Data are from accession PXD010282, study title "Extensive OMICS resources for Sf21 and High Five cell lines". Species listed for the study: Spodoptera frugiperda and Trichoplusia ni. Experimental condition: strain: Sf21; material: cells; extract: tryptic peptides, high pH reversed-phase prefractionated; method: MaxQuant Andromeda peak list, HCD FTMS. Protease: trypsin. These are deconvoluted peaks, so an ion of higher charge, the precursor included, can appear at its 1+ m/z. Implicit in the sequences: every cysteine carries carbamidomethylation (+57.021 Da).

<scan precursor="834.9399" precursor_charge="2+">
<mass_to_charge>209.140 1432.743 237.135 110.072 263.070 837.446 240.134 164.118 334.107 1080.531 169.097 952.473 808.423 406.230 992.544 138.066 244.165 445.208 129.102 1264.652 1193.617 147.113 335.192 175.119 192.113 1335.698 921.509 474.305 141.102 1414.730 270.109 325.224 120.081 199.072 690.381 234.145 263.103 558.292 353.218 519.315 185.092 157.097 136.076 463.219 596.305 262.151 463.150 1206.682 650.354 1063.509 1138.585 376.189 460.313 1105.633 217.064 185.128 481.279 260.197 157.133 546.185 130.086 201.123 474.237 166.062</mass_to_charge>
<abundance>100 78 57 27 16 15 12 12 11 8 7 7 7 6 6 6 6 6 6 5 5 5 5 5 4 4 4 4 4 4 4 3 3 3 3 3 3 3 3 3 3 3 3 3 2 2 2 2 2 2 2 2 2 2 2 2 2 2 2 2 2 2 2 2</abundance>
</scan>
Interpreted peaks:
y1 +R: 175.119
y2 +S: 262.151
y4 +LV: 474.305
y6 +SE: 690.381
y7 +F: 837.446
y8 +D: 952.473
y9 +Q: 1080.531
y10 +L: 1193.617
y11 +A: 1264.652
y12 +A: 1335.698
y13 +P: 1432.743
b2 +HV: 237.135
y9-17: 1063.509
y13-18: 1414.730
a2: 209.140
int(PA-28): 141.102
int(AL-28): 157.133
int(PA): 169.097
int(AL): 185.128
int(PAA): 240.134
int(DF): 263.103
int(PAAL): 353.218
int(PAALQ): 481.279
int(PAALQD): 596.305
H immonium: 110.072
F immonium: 120.081
Hits:
1. HVPAALQDFSELVSR, probability 99%
Calculated mass: 1667.8631 Da; Share of listed intensity explained: 70%; Bond coverage: 11 of 14; Neutral mass: 1667.865 Da; Stretches of unproven order: H1-V2, S10-E11, L12-V13